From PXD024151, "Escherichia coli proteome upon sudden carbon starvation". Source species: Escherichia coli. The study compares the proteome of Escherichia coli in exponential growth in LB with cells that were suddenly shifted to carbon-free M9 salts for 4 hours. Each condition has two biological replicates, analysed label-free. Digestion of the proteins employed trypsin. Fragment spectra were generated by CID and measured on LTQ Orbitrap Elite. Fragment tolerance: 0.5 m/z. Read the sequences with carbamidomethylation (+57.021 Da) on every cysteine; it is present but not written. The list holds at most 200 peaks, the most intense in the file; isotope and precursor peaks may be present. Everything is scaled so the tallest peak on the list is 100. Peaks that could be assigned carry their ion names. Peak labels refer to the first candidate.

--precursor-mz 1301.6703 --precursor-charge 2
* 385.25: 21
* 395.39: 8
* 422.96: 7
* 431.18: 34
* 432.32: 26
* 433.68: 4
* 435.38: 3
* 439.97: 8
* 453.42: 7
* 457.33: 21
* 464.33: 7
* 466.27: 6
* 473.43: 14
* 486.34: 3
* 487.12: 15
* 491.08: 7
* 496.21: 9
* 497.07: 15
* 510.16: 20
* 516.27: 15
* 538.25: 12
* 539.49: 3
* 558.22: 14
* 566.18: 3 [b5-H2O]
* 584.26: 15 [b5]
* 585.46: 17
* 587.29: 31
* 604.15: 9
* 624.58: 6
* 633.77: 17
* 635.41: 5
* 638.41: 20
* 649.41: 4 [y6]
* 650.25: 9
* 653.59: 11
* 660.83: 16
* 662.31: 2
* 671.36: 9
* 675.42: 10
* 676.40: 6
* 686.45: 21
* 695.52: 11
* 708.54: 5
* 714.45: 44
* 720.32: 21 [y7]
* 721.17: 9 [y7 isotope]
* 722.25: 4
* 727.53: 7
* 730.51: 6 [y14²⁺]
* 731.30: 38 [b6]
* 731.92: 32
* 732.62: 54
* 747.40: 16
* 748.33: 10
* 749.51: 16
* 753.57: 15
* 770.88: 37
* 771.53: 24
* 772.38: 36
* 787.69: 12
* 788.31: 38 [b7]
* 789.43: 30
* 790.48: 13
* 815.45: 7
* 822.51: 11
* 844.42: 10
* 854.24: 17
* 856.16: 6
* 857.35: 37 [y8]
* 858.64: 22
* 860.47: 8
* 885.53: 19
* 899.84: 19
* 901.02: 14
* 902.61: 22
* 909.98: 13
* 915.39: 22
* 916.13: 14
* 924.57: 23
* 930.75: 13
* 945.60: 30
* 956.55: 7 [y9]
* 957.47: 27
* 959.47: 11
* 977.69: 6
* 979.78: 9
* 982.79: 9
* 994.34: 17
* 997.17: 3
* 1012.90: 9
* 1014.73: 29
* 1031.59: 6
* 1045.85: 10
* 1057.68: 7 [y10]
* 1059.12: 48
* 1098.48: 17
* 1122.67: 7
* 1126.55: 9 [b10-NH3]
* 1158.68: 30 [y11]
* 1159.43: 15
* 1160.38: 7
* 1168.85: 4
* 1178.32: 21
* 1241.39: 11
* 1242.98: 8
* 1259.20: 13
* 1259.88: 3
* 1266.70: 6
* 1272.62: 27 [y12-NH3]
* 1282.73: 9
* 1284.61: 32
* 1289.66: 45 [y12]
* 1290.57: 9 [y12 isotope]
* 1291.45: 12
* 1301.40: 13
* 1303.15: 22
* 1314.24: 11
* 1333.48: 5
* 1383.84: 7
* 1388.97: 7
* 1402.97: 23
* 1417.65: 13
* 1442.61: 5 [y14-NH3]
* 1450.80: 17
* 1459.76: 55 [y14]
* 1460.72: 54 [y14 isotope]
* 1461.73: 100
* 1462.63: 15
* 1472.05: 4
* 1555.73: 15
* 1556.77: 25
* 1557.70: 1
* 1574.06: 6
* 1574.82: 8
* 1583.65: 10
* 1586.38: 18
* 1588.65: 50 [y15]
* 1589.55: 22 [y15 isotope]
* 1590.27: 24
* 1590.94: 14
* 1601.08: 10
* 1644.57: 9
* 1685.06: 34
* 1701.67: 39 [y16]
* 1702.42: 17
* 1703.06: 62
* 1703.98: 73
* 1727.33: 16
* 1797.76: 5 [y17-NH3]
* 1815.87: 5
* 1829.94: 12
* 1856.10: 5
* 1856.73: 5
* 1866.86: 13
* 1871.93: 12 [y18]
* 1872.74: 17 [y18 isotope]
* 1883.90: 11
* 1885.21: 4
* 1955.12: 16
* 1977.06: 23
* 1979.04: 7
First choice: [Formyl]-VINDNFGIIEGLMTTVHATTATQK (35%)
Neutral mass: 2601.326 Da